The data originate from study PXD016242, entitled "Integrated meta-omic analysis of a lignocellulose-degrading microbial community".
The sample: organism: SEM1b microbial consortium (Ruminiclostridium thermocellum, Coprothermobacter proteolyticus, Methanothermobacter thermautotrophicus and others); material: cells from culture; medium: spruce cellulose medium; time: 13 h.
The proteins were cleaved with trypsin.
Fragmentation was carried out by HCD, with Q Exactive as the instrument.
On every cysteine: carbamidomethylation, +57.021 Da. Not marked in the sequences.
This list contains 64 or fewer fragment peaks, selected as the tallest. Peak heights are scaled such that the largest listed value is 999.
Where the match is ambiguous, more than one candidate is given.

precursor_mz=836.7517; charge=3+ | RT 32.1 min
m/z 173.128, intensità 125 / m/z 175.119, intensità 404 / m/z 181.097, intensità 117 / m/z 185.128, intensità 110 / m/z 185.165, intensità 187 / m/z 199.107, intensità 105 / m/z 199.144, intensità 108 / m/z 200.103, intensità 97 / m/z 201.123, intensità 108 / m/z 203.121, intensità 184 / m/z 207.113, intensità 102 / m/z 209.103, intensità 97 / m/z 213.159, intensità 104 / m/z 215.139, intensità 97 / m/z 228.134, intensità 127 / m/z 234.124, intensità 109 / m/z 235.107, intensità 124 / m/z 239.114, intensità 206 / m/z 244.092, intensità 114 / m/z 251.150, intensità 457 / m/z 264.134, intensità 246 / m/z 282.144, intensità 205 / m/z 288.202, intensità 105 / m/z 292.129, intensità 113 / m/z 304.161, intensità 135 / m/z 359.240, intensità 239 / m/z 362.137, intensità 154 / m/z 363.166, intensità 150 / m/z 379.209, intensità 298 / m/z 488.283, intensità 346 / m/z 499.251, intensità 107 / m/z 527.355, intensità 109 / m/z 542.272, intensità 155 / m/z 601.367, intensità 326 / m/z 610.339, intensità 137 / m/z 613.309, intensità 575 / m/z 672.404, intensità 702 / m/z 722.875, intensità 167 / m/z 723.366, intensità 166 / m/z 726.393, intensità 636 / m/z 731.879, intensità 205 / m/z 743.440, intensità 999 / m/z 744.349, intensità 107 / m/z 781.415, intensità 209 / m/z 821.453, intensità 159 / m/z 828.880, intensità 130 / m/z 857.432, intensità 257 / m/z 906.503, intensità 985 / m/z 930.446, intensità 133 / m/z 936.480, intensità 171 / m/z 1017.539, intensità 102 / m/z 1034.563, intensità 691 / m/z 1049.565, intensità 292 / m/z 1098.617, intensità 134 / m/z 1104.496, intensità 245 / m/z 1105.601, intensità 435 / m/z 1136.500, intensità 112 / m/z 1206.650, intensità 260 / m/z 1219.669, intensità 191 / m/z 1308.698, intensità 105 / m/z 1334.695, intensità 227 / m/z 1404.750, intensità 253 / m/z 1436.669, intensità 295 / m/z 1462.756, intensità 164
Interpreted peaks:
| m/z | ion |
|---|---|
| 175.119 | y1 |
| 288.202 | y2 |
| 359.240 | y3 |
| 488.283 | y4 |
| 601.367 | y5 |
| 672.404 | y6 |
| 743.440 | y7 |
| 906.503 | y8 |
| 1034.563 | y9 |
| 1105.601 | y10 |
| 1206.650 | y11 |
| 1404.750 | y13 |
| 251.150 | b2 |
| 379.209 | b3 |
| 542.272 | b4 |
| 613.309 | b5 |
| 726.393 | b6 |
| 857.432 | b7 |
| 1104.496 | b9 |
| 1017.539 | y9-NH3 |
| 181.097 | int. PT-H2O |
| 185.128 | int. AI |
| 199.107 | int. PT |
| 200.103 | int. AQ |
| 207.113 | int. YA-CO |
| 235.107 | int. YA |
| 264.134 | int. QY-CO |
| 292.129 | int. QY |
| 363.166 | int. QYA |
| 499.251 | int. PTTAQ |
Assignment: IHQYAIMCSPTTAQYAAIEALR (0.99)
Calculated monoisotopic mass: 2507.2301 Da
Explained intensity: 65%
Bond coverage: 18 of 21
From protein: Aminotransferase (Cthe_0363, A3DCC2)
Stretches of unproven order: I1-H2, C8-S9, P10-T11